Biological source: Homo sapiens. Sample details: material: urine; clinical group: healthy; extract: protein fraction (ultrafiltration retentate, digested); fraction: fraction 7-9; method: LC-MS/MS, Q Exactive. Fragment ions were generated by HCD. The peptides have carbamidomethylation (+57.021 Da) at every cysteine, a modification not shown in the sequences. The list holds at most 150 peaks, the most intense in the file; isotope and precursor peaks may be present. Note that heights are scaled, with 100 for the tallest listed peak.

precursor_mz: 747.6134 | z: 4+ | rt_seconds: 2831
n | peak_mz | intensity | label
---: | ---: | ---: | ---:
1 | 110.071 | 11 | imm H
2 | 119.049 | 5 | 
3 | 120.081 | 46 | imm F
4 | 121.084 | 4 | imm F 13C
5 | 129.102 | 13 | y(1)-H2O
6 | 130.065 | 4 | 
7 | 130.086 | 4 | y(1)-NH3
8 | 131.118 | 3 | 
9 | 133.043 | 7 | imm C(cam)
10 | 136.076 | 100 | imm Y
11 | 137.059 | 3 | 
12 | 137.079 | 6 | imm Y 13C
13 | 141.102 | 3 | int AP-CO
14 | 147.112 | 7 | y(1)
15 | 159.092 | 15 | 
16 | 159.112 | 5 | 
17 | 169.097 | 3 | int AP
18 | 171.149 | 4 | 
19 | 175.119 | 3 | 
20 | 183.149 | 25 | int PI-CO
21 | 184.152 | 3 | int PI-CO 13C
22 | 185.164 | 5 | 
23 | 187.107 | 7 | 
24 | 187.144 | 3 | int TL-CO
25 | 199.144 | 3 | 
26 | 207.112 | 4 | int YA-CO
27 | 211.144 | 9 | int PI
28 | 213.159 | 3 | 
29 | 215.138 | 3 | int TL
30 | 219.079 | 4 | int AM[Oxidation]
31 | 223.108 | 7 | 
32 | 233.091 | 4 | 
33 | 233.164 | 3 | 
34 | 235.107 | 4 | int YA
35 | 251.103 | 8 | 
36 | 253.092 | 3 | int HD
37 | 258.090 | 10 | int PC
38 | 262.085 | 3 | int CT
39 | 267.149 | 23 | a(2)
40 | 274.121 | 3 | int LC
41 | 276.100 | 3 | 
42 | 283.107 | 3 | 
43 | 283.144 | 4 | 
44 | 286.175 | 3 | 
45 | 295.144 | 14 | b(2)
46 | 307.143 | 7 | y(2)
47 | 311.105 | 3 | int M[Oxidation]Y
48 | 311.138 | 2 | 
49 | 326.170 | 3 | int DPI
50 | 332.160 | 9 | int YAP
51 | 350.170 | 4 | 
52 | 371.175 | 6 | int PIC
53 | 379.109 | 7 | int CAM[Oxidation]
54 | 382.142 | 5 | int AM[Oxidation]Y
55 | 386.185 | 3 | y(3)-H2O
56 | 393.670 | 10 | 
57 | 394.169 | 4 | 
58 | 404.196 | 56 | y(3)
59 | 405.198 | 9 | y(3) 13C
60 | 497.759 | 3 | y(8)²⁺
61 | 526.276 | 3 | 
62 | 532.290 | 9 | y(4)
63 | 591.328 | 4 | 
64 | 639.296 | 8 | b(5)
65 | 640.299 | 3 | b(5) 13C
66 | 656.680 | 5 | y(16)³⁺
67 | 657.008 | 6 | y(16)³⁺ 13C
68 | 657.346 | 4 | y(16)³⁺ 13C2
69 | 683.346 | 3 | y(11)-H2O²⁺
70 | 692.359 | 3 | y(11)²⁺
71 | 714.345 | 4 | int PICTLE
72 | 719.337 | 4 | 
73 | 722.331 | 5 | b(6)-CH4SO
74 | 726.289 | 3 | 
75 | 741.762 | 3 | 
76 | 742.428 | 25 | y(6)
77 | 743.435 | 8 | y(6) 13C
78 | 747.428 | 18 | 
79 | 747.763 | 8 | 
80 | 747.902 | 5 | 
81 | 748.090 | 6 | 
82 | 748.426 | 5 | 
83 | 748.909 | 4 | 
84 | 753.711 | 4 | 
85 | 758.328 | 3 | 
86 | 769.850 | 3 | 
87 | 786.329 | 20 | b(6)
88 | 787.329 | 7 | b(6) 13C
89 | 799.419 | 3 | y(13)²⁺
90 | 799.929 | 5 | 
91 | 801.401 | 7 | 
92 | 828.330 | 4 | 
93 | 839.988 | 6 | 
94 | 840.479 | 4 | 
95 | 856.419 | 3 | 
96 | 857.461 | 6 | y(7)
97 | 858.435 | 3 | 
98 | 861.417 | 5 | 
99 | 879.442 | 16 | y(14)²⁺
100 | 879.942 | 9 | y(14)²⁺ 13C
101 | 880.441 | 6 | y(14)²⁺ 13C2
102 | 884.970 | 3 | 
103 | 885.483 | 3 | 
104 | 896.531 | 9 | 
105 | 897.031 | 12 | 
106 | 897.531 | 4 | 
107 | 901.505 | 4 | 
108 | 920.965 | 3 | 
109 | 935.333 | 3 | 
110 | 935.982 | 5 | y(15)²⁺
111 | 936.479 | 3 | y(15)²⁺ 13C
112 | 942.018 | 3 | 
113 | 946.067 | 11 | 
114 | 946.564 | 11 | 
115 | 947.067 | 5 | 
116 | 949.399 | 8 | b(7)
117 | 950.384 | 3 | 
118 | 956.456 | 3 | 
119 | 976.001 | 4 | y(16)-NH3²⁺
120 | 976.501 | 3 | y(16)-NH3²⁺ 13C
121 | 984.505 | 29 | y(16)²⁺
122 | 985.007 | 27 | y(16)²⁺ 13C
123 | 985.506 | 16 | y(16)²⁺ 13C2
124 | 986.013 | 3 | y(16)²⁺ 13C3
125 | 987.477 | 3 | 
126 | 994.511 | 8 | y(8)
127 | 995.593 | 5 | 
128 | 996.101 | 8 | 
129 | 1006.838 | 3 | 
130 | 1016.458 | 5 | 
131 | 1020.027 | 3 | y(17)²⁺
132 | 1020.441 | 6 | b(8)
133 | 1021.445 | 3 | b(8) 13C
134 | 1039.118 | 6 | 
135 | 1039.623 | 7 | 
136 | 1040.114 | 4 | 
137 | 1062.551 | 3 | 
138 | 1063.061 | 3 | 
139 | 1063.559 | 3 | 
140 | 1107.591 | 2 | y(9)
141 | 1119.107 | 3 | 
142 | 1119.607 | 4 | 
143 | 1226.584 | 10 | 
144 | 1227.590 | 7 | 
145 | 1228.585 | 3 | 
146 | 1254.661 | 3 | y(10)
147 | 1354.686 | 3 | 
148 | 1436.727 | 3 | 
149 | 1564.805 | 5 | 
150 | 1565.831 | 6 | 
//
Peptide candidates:
1. FFLCAM[Oxidation]YAPICTLEFLHDPIKPCK, 99%
Modified residues: oxidation on M6
Calculated monoisotopic mass: 2986.4254 Da
Intensity explained: 64%
Bonds covered: 18 of 23
Species: Homo sapiens
Neutral mass: 2986.424 Da